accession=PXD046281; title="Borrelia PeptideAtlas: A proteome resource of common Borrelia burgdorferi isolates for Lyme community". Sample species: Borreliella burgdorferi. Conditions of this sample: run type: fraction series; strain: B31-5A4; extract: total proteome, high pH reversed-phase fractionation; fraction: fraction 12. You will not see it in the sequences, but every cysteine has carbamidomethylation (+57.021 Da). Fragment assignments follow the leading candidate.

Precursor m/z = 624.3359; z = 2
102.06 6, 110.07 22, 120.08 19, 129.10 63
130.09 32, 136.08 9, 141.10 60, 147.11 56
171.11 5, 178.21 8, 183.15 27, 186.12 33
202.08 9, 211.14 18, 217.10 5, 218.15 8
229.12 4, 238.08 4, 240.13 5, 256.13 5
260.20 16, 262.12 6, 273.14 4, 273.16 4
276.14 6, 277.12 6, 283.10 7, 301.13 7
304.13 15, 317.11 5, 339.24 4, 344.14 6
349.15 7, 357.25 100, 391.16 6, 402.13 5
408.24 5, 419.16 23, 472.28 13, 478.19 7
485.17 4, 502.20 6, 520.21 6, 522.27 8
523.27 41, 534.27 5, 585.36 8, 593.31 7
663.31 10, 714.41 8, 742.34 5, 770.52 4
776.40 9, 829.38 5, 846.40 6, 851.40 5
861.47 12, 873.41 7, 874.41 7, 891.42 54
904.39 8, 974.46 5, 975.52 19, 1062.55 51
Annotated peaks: y1 +K = 147.11, y2 +L = 260.20, y3 +P = 357.25, y4 +N[+0.9840] = 472.28, y8 = 975.52, b3 +KSG = 273.16, b7 = 776.40, b8 +N[+0.9840] = 891.42, y1-H2O = 129.10, y1-NH3 = 130.09, y3-H2O = 339.24, b3-NH3 = 256.13, b8-H2O = 873.41, b8-H2O 13C = 874.41
Sequence: KSGKM[+15.9949]LN[+0.9840]N[+0.9840]PLK
Confidence: 0.90
Alternative assignments: KGSKM[+15.9949]LN[+0.9840]N[+0.9840]PLK - 0.05
These differ by one swap of neighbours.
Modifications: oxidation on M5, deamidation on N7 and deamidation on N8; Molecular formula: C53H94N14O18S; Calculated monoisotopic mass: 1246.6591 Da; Mass error: -1.5 ppm; Share of listed intensity explained: 41%; Bonds covered: 5 of 10; Measured neutral mass: 1246.657 Da; Residues whose order the peaks leave open: K1-G3, K4-N7